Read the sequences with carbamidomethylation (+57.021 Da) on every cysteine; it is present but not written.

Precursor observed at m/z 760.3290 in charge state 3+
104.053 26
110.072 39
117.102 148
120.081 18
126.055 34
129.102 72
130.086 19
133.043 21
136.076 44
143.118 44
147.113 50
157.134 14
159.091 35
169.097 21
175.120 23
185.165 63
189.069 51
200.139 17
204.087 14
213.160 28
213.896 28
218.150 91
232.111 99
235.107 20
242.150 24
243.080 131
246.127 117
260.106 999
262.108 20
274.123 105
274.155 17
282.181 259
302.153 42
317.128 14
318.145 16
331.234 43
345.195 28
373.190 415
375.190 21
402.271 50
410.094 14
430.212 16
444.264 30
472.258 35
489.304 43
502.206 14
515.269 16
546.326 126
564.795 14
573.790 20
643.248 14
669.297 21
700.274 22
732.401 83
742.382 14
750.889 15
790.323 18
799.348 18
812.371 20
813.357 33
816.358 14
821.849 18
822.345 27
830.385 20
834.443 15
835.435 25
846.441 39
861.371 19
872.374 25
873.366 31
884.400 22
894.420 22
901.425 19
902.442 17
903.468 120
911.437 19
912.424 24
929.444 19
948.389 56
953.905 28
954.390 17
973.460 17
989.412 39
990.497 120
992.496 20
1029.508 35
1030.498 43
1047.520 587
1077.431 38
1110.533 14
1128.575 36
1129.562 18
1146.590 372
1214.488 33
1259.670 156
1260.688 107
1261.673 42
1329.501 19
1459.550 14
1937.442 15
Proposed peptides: no peptide assigned

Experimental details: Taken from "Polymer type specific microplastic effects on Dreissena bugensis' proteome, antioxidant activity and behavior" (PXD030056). Taxon: Dreissena rostriformis bugensis. Proteins were subjected to digestion with trypsin. Measurements were performed with Q Exactive HF-X as the instrument.